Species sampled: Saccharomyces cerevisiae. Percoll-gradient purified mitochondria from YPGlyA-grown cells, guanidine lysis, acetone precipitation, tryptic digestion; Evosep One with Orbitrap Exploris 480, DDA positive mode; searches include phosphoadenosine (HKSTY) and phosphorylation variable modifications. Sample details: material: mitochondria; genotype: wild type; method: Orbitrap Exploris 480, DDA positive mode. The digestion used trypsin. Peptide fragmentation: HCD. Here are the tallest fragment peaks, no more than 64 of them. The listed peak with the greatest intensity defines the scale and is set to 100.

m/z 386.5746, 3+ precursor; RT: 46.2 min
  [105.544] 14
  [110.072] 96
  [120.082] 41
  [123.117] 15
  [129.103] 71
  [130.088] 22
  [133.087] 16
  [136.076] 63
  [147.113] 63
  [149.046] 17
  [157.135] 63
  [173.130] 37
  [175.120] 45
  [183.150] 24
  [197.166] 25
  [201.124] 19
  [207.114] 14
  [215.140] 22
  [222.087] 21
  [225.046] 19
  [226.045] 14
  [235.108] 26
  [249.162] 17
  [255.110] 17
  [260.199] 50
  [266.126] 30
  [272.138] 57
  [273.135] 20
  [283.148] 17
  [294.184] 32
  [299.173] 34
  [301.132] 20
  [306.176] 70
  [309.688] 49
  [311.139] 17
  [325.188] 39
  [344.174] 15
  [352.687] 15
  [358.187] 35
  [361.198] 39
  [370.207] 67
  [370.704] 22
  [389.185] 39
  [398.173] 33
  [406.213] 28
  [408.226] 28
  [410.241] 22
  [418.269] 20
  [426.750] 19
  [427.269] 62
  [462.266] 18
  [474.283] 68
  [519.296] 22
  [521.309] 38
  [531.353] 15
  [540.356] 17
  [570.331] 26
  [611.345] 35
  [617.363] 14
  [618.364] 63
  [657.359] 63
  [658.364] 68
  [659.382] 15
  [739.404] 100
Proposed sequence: KQGLLPLNFK
Estimated probability: 99%
Mods: none
Elemental formula: C55H92N14O13
Monoisotopic mass: 1156.6968 Da
Precursor error: +4.4 ppm
Bond coverage: 6 of 9
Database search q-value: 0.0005
Protein: Aconitate hydratase, mitochondrial (ACO1, P19414)
Protein positions: 698-707
Precursor neutral mass: 1156.702 Da
Fragment matches: immonium F at 120.082; y1-H2O at 129.103; y1-NH3 at 130.088; y1 at 147.113; y2 at 294.184; y5^2+ at 309.688; y3 at 408.226; b4-NH3 at 410.241; b4 at 427.269; y4 at 521.309; b5 at 540.356; y5 at 618.364